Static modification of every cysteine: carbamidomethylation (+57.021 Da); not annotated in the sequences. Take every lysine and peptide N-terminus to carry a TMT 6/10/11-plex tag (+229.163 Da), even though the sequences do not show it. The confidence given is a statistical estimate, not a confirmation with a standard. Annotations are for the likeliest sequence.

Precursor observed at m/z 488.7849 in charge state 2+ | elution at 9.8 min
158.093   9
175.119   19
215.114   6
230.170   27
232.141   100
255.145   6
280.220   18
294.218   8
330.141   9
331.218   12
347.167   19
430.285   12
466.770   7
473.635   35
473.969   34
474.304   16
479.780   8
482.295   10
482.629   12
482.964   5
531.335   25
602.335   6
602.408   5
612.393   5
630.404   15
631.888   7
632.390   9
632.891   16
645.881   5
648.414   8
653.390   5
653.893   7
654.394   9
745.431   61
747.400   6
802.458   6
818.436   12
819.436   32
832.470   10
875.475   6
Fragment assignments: 175.119 -> y1, 232.141 -> y2, 347.167 -> y3, 331.218 -> b1, 430.285 -> b2, 531.335 -> b3, 630.404 -> b4, 745.431 -> b5, 802.458 -> b6, 158.093 -> y1-NH3, 215.114 -> y2-NH3, 330.141 -> y3-NH3, 612.393 -> b4-H2O, 602.408 -> a4, 479.780 -> precursor-H2O 2+, 230.170 -> cleaved tag
Ranked matches:
  TVTVN[+0.9840]GR, confident, 99%
Theoretical neutral mass: 975.5552 Da | Mass error: +0.0 ppm | Bonds covered: 6 of 6 | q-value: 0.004 | Protein: Putative pyridoxal phosphate binding protein (CTHT_0064590, G0SG06) | Organism: Chaetomium thermophilum | Measured neutral mass: 975.555 Da

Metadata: Species of origin: Thermochaetoides thermophila. Sample conditions: strain: CGMCC 3.17990; material: mycelium; medium: CCM medium; time: 3 days growth; temperature: 30, 50 and 55 °C mixed in one TMT set; fraction: 15. Proteolysis was carried out with trypsin. These are HCD spectra acquired on Q Exactive Plus.